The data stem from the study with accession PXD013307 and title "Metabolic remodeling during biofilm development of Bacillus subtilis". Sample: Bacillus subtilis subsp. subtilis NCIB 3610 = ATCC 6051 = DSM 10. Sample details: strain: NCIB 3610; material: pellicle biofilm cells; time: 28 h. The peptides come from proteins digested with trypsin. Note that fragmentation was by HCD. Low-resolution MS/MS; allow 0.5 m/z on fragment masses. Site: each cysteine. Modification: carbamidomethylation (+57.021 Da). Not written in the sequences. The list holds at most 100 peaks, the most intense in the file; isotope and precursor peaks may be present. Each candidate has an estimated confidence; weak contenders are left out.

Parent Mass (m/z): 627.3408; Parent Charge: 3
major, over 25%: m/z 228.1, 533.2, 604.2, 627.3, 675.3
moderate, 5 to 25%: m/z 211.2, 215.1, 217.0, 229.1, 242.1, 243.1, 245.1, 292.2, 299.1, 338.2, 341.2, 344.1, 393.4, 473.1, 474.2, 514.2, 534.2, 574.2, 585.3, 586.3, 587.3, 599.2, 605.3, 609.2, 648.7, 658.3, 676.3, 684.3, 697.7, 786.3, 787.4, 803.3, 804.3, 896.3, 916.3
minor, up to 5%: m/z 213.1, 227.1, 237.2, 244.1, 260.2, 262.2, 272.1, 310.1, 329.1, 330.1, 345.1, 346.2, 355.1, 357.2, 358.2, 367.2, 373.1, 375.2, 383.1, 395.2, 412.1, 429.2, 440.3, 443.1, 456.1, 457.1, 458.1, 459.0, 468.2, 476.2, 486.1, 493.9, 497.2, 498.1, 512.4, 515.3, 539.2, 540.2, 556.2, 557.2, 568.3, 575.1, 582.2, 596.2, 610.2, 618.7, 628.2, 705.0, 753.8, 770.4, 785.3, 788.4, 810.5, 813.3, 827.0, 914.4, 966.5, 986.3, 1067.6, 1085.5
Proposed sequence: VQLPFVETYQAAGTLSR
Chance of being right: 0.90
Calculated mass: 1878.9840 Da
Error: +8.8 ppm
Explained intensity: 38%
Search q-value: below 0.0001
Organism: Bacillus subtilis
Residues whose order the peaks leave open: V1-Q2, P4-F5, S16-R17
Annotated peaks:
mz,ion
228.1,b2
262.2,y2
341.2,b3
357.2,y3-H2O
358.2,y3-NH3
375.2,y3
476.2,y4
533.2,y5
539.2,b9^2
568.3,b5-NH3
585.3,b5
586.3,y6-H2O
587.3,y6-NH3
599.2,y11^2
604.2,y6
605.3,y6 13C
648.7,y12^2
658.3,y7-NH3
675.3,y7
676.3,y7 13C
684.3,b6
770.4,y14^2
803.3,y8
804.3,y8 13C
813.3,b7
827.0,y15^2
914.4,b8
966.5,y9